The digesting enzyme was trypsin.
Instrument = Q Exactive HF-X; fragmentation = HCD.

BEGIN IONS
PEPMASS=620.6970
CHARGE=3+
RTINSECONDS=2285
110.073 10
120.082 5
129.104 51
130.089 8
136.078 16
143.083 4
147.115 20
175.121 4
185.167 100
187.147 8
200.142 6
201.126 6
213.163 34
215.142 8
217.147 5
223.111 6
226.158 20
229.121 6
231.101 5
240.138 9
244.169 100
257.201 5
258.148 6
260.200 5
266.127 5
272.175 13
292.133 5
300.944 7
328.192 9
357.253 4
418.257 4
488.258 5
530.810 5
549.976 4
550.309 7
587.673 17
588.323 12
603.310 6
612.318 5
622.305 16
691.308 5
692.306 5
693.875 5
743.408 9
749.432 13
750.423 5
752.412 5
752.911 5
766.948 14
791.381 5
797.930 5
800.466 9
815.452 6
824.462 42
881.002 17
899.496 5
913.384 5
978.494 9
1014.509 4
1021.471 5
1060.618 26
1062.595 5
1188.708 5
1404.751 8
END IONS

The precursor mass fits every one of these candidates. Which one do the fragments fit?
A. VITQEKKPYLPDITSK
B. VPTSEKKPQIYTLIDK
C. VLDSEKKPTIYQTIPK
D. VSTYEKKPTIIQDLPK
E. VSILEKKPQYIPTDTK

Answer C: VLDSEKKPTIYQTIPK. Ion types: b and y; matched: 4 for A, 4 for B, 14 for C, 5 for D and 3 for E.

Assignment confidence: 99%
Identified fragments:
y1	147.115
y2	244.169
y3	357.253
y6	749.432
y9	1060.618
y9^2	530.810
y10	1188.708
y13^2	766.948
y14^2	824.462
y14^3	549.976
y15^2	881.002
y15^3	587.673
b2	213.163
b3	328.192
b7	800.466
b13^2	752.412
y1-18	129.104
y1-17	130.089
y2-18	226.158
y14-18^2	815.452
b13-18^2	743.408
a2	185.167
int. TI-28	187.147
int. LD-28	201.126
int. TI	215.142
int. LD	229.121
int. EK-18	240.138
int. KK	257.201
int. EK	258.148
int. YQ	292.133
immonium Y	136.078
y14^3 iso1	550.309
b13^2 iso1	752.911